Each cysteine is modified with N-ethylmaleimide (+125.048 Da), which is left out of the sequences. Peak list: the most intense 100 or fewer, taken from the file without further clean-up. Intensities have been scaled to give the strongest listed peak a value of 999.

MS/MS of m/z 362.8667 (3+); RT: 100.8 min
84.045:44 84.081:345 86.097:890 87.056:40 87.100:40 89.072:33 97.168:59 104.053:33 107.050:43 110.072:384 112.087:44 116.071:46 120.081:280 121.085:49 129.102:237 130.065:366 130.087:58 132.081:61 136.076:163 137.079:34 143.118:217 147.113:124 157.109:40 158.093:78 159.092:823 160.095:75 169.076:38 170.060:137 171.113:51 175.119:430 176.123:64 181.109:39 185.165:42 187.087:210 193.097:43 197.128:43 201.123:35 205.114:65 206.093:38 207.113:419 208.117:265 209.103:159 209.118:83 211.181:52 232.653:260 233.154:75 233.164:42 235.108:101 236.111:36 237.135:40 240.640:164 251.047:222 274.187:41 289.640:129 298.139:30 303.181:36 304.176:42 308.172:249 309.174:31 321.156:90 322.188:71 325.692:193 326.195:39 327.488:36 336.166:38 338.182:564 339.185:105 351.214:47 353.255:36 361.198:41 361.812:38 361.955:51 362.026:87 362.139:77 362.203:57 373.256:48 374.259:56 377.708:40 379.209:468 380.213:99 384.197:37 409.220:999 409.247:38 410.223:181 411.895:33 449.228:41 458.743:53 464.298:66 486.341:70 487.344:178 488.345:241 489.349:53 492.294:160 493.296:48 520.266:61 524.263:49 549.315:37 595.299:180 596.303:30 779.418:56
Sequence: AVHALWAYR (secure)
Mods: none | Calculated mass: 1085.5770 Da | Intensity explained: 60% | Bond coverage: 8 of 8 | Protein match: alpha-1,2-Mannosidase (Edem1, M9PG98) | Protein positions: 227-235 | Stretches of unproven order: none
Peak assignments: {"175.12": "y1", "338.18": "y2", "409.22": "y3", "205.11": "y3²⁺", "595.30": "y4", "779.42": "y6", "458.74": "y7²⁺", "339.19": "y8³⁺", "171.11": "b2", "308.17": "b3", "379.21": "b4", "492.29": "b5", "157.11": "y1-H2O", "158.09": "y1-NH3", "321.16": "y2-NH3", "289.64": "y4-NH3²⁺", "361.20": "b4-H2O", "143.12": "a2", "351.21": "a4", "464.30": "a5", "181.11": "int(HA-CO)", "207.11": "int(AY-CO)", "209.10": "int(HA)", "235.11": "int(AY)", "237.14": "int(VH)", "322.19": "int(HAL)", "86.10": "imm L/I", "110.07": "imm H", "112.09": "imm R-NH3", "136.08": "imm Y", "159.09": "imm W", "87.10": "imm L/I iso1", "137.08": "imm Y iso1", "160.10": "imm W iso1", "176.12": "y1 iso1", "236.11": "int(AY) iso1", "309.17": "b3 iso1", "380.21": "b4 iso1", "410.22": "y3 iso1", "493.30": "b5 iso1", "596.30": "y4 iso1"}

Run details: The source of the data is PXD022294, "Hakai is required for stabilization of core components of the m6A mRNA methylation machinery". The sample is from Drosophila melanogaster. Experimental condition: strain: S2R+; material: cells; genotype: control knockdown (lacZ dsRNA). The protein sample was treated with trypsin for digestion. Data were collected with HCD fragmentation on Q Exactive Plus.